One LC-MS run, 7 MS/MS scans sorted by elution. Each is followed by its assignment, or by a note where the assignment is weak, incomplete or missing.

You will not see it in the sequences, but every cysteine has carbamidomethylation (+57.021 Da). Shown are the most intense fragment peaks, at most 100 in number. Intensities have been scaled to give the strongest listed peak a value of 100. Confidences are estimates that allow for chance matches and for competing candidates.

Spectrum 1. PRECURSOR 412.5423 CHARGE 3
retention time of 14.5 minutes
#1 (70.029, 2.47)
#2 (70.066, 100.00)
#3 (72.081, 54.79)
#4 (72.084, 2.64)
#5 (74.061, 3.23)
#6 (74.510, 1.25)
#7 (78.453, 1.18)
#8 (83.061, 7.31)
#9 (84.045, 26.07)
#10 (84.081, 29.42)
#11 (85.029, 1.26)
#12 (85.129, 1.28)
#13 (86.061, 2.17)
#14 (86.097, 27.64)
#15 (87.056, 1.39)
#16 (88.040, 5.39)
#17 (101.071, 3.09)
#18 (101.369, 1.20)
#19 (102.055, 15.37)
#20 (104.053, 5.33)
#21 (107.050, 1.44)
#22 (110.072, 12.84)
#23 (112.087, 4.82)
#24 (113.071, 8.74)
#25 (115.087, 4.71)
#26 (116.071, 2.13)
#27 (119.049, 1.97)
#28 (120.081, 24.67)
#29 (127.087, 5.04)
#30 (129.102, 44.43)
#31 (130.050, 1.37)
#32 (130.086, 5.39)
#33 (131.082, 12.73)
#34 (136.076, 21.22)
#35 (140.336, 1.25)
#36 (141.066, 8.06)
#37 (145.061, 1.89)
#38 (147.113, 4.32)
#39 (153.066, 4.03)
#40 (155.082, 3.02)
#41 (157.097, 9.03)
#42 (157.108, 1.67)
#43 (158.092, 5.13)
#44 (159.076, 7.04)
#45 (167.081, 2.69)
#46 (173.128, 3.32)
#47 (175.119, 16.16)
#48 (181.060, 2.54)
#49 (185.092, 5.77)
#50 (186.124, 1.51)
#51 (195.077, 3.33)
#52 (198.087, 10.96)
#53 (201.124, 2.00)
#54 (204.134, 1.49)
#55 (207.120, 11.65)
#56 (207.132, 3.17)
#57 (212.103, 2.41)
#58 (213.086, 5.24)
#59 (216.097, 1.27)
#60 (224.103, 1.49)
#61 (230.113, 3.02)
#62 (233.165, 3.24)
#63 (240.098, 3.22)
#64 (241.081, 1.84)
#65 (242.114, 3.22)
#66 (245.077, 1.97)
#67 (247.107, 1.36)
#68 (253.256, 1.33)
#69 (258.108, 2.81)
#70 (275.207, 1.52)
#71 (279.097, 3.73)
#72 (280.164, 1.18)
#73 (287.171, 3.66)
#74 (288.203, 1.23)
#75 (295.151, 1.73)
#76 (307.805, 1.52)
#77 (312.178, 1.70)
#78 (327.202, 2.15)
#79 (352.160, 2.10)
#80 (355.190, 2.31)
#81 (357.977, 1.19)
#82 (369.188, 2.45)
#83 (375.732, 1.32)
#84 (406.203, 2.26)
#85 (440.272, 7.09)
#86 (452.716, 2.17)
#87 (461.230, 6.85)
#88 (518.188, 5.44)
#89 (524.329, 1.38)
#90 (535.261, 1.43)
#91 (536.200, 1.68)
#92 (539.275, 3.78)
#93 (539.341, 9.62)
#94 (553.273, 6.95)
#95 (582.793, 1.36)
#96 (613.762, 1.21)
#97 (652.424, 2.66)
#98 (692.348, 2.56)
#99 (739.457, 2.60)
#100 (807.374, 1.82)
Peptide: unknown
Several fragments fit a peptide of similar m/z: QEYDESGPSIVHRK (4+, m/z 411.95): y(1) (147.113) | b(2) (258.108) | y(3) (440.272) | b(4) (536.200) | y(4) (539.341) | y(5) (652.424) | y(6) (739.457)

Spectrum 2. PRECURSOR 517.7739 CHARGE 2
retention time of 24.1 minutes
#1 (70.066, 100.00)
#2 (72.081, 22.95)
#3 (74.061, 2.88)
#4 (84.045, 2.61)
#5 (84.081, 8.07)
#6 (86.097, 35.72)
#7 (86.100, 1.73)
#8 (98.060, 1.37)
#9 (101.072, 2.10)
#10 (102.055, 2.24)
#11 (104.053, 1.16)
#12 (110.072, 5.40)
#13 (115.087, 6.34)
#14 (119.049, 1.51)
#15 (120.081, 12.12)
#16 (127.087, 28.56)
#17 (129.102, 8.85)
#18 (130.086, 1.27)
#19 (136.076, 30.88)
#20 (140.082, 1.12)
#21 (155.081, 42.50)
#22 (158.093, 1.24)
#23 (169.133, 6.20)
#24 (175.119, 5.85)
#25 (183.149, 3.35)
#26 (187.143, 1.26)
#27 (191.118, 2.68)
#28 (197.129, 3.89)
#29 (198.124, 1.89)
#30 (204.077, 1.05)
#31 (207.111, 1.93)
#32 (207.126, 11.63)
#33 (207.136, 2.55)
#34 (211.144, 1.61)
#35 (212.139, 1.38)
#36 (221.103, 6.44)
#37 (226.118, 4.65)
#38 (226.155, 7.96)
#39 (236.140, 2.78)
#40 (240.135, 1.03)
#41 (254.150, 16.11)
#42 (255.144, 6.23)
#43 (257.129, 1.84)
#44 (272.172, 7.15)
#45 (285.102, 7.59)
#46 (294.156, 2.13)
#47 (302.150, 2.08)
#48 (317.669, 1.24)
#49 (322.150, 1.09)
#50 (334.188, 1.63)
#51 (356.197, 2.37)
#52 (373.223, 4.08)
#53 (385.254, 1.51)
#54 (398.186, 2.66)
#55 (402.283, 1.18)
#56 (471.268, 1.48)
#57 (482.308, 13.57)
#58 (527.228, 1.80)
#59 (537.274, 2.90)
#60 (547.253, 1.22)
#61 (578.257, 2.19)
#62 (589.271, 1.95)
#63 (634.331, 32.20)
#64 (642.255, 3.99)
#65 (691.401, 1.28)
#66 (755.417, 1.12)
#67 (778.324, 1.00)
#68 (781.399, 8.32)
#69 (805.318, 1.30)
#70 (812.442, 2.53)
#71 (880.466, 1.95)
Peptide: not identified

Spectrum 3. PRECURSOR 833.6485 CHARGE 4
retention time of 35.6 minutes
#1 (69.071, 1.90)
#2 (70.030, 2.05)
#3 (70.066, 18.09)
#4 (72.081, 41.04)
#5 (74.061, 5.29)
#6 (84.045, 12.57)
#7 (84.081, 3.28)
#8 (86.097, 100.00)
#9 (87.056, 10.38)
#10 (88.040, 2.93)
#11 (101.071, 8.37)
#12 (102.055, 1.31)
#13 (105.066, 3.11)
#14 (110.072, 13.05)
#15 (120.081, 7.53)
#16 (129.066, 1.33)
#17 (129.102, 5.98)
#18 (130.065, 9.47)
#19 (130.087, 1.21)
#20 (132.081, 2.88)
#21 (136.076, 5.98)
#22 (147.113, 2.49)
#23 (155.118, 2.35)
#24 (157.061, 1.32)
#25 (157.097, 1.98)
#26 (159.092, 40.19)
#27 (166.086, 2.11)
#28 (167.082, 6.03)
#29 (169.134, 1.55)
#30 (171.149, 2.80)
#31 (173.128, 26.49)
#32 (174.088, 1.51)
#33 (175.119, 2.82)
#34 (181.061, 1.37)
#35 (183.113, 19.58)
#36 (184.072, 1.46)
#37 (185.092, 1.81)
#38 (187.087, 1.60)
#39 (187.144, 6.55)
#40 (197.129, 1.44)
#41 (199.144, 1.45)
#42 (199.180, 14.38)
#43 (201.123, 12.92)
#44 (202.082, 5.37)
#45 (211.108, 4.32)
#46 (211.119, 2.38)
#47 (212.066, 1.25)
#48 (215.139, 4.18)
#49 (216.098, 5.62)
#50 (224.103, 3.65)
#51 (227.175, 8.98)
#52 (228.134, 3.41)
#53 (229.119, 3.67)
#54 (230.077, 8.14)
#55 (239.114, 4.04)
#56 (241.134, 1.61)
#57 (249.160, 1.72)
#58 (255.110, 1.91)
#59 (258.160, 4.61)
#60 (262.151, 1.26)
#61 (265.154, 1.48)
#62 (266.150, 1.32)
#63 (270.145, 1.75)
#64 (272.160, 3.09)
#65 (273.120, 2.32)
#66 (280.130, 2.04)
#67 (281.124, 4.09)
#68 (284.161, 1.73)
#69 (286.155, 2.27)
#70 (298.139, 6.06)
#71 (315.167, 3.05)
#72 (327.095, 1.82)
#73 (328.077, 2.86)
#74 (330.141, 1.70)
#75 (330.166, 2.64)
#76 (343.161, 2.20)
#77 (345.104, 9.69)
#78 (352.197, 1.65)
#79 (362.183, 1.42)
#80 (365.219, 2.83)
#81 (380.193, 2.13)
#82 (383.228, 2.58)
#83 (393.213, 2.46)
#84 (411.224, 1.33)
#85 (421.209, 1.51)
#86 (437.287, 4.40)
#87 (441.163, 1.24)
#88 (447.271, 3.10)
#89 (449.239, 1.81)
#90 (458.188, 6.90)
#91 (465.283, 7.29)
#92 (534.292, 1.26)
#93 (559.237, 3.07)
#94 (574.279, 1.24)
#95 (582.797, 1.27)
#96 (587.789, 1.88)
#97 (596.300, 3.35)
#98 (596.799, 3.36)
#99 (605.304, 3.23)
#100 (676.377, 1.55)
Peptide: no peptide assigned

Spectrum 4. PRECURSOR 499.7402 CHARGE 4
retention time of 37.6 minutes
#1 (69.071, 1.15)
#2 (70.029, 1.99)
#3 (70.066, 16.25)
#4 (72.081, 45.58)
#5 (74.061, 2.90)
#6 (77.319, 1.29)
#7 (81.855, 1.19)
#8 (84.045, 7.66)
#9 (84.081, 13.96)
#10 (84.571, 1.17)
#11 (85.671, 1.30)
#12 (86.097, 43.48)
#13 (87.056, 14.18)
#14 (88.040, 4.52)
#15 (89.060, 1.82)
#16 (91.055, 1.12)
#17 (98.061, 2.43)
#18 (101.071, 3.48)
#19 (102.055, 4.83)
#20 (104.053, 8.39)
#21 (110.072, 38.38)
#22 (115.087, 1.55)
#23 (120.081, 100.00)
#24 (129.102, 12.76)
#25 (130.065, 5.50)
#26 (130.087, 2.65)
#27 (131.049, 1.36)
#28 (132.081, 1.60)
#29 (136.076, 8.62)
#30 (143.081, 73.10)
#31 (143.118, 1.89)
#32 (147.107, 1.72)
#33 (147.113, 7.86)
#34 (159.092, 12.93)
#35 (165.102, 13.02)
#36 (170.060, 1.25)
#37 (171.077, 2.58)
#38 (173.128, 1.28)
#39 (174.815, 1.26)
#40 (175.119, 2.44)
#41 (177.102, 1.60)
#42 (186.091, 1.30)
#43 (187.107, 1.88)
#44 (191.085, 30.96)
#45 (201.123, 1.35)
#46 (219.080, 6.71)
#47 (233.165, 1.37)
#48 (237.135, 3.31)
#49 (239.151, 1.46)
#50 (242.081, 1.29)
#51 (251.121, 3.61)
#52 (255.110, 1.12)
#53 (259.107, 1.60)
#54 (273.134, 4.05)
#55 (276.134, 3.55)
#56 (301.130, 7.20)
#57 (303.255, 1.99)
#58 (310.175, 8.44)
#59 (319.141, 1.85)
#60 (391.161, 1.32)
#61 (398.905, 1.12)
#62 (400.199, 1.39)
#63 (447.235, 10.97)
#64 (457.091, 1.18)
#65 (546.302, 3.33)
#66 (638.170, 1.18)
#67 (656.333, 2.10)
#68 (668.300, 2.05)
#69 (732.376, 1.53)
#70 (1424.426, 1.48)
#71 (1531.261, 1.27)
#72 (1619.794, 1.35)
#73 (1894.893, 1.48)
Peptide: SMFQDVRDAVDWVHYK
P(correct): 0.90
Other candidates: none
Peaks accounted for: imm(V) (72.081) | y(1)^2 (74.061) | imm(Q-NH3) (84.045) | imm(K-NH3) (84.081) | imm(D) (88.040) | imm(Q) (101.071) | imm(M) (104.053) | imm(H) (110.072) | imm(F) (120.081) | y(1)-H2O (129.102) | y(1)-NH3 (130.087) | imm(Y) (136.076) | y(1) (147.113) | imm(W) (159.092) | a(2) (191.085) | b(2) (219.080) | VH internal (237.135) | HY-CO internal (273.134) | FQ internal (276.134) | HY internal (301.130) | y(2) (310.175) | FQD internal (391.161) | VHY internal (400.199) | y(3) (447.235) | y(4) (546.302) | y(5) (732.376)

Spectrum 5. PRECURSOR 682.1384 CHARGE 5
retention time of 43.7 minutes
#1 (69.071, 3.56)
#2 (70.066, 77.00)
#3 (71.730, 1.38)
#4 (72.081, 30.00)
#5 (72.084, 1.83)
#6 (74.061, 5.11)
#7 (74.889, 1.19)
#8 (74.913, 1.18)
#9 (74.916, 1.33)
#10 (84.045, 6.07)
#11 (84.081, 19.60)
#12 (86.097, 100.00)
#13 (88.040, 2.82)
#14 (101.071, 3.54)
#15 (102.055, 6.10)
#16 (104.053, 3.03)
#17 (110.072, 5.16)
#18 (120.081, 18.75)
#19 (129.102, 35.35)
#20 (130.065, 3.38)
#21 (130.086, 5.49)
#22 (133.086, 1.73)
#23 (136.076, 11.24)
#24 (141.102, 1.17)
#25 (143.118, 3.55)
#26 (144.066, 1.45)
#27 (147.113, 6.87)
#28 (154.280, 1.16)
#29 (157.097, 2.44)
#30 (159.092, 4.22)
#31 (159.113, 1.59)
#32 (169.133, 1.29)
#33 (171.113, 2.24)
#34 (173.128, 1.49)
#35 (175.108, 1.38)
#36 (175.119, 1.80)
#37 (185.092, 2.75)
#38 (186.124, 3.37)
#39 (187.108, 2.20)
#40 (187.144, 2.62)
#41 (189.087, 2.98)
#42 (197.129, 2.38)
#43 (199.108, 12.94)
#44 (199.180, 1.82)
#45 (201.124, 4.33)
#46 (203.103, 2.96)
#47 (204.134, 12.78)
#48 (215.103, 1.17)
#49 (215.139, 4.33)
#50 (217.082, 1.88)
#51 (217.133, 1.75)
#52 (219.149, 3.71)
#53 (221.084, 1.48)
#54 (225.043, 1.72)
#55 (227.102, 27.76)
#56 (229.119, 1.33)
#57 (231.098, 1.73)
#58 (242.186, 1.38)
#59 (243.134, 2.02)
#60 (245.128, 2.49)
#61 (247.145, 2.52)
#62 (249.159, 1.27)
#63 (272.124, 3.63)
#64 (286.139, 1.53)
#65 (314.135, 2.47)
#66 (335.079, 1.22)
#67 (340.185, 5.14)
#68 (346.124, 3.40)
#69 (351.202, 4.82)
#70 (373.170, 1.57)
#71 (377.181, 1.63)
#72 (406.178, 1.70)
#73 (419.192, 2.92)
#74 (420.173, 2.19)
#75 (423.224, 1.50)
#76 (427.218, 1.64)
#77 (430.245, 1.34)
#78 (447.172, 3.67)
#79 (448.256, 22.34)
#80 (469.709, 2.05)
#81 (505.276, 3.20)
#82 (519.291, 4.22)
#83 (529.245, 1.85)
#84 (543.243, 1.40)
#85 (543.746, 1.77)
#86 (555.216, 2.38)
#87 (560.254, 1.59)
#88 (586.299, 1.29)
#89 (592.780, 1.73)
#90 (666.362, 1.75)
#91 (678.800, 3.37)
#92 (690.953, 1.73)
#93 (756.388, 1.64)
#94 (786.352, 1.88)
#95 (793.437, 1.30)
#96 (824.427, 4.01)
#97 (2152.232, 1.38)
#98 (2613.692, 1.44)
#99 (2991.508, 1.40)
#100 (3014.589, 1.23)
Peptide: DTSNHFHVFVGDLSPEITTEDIKSAFAPFGK
P(correct): 0.99
Other candidates: none
Peaks accounted for: imm(P) (70.066) | imm(V) (72.081) | y(1)^2 (74.061) | imm(E-H2O) (84.045) | imm(K-NH3) (84.081) | imm(L/I) (86.097) | a(1) (88.040) | imm(E) (102.055) | imm(H) (110.072) | imm(F) (120.081) | y(1)-H2O (129.102) | y(1)-NH3 (130.086) | y(1) (147.113) | VG internal (157.097) | LS-CO internal (173.128) | TT-CO internal (175.108) | SP internal (185.092) | y(2)-H2O (186.124) | y(2)-NH3 (187.108) | IT-CO internal (187.144) | a(2) (189.087) | IT-H2O internal (197.129) | PE-CO internal (199.108) | LS internal (201.124) | TT internal (203.103) | y(2) (204.134) | IT internal (215.139) | b(2) (217.082) | PF-CO internal (217.133) | VF-CO internal (219.149) | PE internal (227.102) | DL internal (229.119) | TE internal (231.098) | IK internal (242.186) | EI internal (243.134) | PF internal (245.128) | VF internal (247.145) | VGD internal (272.124) | GDL internal (286.139) | SPE internal (314.135) | PEI internal (340.185) | TED internal (346.124) | y(3) (351.202) | GDLS internal (373.170) | SAFA internal (377.181) | FVGD internal (419.192) | b(7)^2 (420.173) | LSPE internal (427.218) | y(4)-H2O (430.245) | TTED internal (447.172) | y(4) (448.256) | b(8)^2 (469.709) | y(5) (519.291) | b(9)^2 (543.243) | b(9)^2 isotope (543.746) | b(5) (555.216) | b(10)^2 (592.780) | y(6) (666.362) | b(12)^2 (678.800) | y(14)^2 (756.388) | y(8) (824.427)

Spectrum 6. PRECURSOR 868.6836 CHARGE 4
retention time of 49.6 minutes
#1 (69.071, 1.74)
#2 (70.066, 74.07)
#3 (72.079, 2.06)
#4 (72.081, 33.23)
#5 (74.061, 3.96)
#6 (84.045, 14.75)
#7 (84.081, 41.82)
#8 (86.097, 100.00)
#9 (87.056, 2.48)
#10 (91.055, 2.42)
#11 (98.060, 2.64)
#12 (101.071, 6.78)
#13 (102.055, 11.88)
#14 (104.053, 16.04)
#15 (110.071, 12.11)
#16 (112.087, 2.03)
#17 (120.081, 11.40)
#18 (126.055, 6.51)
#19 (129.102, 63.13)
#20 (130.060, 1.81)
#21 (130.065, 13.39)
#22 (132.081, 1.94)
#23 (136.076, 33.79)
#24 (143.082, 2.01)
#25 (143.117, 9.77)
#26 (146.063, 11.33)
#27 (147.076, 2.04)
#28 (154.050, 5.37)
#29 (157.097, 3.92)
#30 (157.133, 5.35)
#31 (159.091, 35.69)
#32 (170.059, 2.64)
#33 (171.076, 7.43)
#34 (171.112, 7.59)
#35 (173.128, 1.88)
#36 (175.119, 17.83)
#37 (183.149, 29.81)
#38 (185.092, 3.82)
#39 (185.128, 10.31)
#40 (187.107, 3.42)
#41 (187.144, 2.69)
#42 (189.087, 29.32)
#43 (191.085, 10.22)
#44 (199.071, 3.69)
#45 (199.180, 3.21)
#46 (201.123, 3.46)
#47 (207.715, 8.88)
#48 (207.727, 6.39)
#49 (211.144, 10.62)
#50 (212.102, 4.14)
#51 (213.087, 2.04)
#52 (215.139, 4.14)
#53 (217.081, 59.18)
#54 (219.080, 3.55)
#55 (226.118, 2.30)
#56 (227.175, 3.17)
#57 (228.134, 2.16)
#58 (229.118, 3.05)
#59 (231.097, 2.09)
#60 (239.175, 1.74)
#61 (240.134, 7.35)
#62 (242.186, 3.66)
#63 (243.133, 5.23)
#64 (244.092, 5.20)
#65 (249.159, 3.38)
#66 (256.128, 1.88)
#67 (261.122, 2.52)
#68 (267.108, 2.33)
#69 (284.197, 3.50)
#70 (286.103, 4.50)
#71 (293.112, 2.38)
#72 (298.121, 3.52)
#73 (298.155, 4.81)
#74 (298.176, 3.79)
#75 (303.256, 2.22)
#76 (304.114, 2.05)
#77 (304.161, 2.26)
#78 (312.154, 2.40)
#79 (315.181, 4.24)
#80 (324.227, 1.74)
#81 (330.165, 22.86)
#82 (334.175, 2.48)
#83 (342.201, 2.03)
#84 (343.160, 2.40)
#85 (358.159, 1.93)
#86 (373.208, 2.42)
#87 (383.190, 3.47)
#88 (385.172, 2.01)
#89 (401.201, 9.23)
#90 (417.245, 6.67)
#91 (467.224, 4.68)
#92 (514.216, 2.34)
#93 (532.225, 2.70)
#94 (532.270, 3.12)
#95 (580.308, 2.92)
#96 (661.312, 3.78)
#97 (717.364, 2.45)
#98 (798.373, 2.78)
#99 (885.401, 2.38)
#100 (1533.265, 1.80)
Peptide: SELAVSSELDLLKAVDQWSTETIASHEDIER
P(correct): 0.90
Other candidates: none
Peaks accounted for: imm(V) (72.081) | imm(T) (74.061) | imm(E-H2O) (84.045) | imm(K-NH3) (84.081) | imm(L/I) (86.097) | imm(Q) (101.071) | imm(E) (102.055) | imm(H) (110.071) | imm(R-NH3) (112.087) | imm(W) (159.091) | y(1) (175.119) | a(2) (189.087) | b(2)-H2O (199.071) | b(2) (217.081) | LAV internal (284.197) | SSE-H2O internal (286.103) | SSE internal (304.114) | y(2) (304.161) | b(3)-H2O (312.154) | b(3) (330.165) | LDL internal (342.201) | VDQ internal (343.160) | ELD internal (358.159) | a(4) (373.208) | b(4)-H2O (383.190) | b(4) (401.201) | y(3) (417.245) | y(4) (532.270) | y(5) (661.312) | y(6) (798.373) | y(7) (885.401)

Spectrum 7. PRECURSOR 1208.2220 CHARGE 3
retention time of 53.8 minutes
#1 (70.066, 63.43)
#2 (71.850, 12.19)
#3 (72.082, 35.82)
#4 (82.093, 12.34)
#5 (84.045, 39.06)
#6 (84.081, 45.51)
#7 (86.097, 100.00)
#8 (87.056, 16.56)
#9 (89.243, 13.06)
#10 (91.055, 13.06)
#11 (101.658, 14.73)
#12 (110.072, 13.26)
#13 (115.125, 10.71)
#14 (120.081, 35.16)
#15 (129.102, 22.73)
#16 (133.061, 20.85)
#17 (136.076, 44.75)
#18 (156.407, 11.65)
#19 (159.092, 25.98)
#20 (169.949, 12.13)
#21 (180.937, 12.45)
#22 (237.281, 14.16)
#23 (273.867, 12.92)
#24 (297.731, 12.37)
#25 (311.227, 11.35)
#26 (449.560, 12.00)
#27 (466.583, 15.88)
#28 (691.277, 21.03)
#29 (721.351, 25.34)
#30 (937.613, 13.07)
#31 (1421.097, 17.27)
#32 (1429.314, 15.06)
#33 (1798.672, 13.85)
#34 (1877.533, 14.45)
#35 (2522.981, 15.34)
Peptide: no confident match

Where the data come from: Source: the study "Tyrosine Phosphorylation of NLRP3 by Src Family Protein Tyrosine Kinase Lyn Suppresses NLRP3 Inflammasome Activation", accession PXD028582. The sample material stems from Mus musculus. The study asks how the NLRP3 inflammasome is regulated, focusing on tyrosine phosphorylation of NLRP3 by the Src family kinase Lyn after inflammasome stimulation. Mass spectrometry was used to map phosphorylation sites on NLRP3, identifying Tyr918. Only one run is deposited, apparently from ATP-stimulated material. The enzyme used for digestion was trypsin. The data come from Q Exactive HF.